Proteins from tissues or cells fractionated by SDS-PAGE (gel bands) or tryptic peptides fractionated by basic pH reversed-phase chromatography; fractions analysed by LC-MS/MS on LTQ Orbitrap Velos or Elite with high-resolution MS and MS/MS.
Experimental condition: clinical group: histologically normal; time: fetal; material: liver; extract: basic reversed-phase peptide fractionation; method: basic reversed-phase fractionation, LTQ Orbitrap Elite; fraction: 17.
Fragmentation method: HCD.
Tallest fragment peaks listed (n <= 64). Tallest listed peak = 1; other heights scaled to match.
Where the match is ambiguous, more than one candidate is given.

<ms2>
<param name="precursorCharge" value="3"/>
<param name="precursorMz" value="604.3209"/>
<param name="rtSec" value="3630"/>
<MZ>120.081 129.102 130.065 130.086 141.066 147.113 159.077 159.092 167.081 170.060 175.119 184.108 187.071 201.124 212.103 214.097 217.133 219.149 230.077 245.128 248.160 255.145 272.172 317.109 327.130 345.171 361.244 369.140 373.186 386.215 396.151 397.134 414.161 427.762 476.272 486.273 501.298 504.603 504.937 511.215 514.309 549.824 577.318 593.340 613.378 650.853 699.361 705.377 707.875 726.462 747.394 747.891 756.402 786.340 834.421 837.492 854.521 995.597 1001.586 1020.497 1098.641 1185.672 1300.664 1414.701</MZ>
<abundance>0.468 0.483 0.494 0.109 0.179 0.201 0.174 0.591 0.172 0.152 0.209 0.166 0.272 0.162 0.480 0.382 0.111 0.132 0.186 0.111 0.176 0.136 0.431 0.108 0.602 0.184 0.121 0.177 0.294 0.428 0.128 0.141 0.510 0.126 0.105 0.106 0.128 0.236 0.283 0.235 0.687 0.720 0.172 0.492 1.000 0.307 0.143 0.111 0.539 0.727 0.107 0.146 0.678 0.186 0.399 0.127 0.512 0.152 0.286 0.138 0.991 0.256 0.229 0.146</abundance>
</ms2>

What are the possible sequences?
ADIPNDSPFQIVKNPR
Probability: 99%

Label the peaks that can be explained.
120.081: Imm-F
159.077: a2
175.119: y1
184.108: internal PN-CO
187.071: b2
212.103: internal PN
217.133: internal PF-CO
230.077: internal ND
245.128: internal PF
255.145: y2-NH3
272.172: y2
317.109: internal NDS
327.130: internal PND
373.186: internal PFQ
386.215: y3
414.161: internal PNDS
427.762: y7++
486.273: internal PFQI
501.298: y8++
504.603: y13+++
504.937: y13+++ 13C
511.215: internal PNDSP
514.309: y4
549.824: y9++
593.340: y10++
613.378: y5
650.853: y11++
699.361: y12-NH3++
707.875: y12++
726.462: y6
747.394: y13-H2O++
747.891: y13-NH3++
756.402: y13++
837.492: y7-NH3
854.521: y7
1001.586: y8
1098.641: y9
1185.672: y10